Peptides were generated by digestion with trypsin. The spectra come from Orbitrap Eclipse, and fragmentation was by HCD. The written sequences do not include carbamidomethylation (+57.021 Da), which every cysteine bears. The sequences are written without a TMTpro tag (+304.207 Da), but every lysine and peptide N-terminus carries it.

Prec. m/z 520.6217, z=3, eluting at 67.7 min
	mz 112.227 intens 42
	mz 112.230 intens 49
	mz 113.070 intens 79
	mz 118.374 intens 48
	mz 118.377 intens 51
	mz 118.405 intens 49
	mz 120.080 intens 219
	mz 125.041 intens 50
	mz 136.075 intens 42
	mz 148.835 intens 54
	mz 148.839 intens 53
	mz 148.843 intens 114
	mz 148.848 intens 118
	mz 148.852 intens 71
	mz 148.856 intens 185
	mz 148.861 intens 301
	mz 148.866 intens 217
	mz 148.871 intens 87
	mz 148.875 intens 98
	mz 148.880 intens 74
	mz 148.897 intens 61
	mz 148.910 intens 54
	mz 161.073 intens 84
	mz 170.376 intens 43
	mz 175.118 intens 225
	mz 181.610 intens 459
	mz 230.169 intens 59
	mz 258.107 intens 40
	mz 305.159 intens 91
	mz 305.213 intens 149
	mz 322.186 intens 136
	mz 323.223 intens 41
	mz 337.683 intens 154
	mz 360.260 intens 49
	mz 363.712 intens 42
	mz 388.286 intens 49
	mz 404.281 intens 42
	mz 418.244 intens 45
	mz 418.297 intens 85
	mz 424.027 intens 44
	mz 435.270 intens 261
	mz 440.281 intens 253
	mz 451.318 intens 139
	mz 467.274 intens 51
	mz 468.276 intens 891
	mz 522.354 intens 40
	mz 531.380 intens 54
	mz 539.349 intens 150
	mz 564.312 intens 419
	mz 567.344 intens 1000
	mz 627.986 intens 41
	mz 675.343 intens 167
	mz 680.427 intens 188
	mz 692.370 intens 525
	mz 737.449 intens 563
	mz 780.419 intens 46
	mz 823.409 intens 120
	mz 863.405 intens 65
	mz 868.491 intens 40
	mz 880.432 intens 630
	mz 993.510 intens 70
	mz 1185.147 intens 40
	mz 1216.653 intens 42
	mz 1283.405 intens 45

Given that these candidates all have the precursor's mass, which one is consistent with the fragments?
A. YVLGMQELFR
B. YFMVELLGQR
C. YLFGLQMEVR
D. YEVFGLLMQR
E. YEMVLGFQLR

A: YVLGMQELFR. Ion matches (b and y): 13 for A, 2 for B, 2 for C, 2 for D and 2 for E.

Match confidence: 99%
Peak assignments:
- 175.118: y1
- 322.186: y2
- 435.270: y3
- 564.312: y4
- 692.370: y5
- 823.409: y6
- 880.432: y7
- 993.510: y8
- 468.276: b1
- 567.344: b2
- 680.427: b3
- 737.449: b4
- 868.491: b5
- 305.159: y2-NH3
- 418.244: y3-NH3
- 675.343: y5-NH3
- 337.683: y5-H2O²⁺
- 863.405: y7-NH3
- 440.281: a1
- 539.349: a2
- 258.107: int QE
- 120.080: F immonium
- 136.075: Y immonium
- 305.213: cleaved tag